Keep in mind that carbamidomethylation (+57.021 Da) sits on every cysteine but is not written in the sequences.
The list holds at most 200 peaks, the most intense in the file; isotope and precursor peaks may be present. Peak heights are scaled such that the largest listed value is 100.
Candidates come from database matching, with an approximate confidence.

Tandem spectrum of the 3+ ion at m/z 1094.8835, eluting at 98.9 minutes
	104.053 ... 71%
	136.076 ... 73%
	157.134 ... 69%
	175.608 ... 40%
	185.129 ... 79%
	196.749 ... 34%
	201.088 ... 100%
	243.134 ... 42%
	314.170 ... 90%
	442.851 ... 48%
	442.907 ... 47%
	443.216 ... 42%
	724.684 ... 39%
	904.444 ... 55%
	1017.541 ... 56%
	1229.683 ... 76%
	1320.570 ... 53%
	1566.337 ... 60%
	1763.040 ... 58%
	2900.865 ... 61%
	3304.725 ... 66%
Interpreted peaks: imm(M) (104.053), imm(Y) (136.076), a2+ (157.134), b2+ (185.129), internal AE (201.088), internal LE (243.134), b3+ (314.170), b4+ (443.216), y8+ (904.444), y9+ (1017.541), y11+ (1229.683)
First choice: IAEEYSLLEAMMDSLSNGVIVLDSFHTAVK
Confidence: 0.60
Alternatives: none
Measured neutral mass: 3281.629 Da

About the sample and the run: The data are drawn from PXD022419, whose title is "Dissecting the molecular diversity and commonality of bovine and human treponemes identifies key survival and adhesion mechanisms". The sample: material: cell pellet. enzyme=trypsin. The experiment used Q Exactive as its mass spectrometer.